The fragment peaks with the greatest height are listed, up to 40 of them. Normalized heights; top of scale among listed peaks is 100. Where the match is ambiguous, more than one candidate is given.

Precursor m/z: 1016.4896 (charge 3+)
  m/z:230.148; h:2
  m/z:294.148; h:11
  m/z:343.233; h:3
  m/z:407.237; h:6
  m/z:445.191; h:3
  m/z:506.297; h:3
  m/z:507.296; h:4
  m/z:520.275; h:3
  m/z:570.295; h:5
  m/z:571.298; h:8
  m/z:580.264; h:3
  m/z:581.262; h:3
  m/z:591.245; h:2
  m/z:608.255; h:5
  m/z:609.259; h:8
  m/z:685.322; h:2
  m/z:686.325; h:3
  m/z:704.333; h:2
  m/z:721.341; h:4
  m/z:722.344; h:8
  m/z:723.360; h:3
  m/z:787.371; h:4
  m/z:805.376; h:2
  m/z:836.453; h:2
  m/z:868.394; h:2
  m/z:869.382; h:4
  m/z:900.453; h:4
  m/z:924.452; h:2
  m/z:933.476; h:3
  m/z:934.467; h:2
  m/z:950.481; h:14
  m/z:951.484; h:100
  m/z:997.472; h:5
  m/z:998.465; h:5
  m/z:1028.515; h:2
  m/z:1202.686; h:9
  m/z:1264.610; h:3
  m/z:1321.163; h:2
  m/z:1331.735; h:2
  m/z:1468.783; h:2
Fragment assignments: 520.28 b4, 1202.69 y10, 1264.61 y21^2, 1321.16 y22^2, 1331.74 y11, 1468.78 y12
Best candidate: YDKIEDMAMMTHLHEPAVLYNLKER, probability 60%

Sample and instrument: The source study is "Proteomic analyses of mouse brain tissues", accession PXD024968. Biological source: Mus musculus. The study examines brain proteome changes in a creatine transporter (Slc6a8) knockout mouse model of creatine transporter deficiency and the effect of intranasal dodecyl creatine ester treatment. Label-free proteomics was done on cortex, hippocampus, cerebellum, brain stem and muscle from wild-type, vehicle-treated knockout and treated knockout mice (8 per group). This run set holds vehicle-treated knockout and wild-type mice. Protein digestion was performed with trypsin. Fragmentation: HCD; instrument: Q Exactive HF.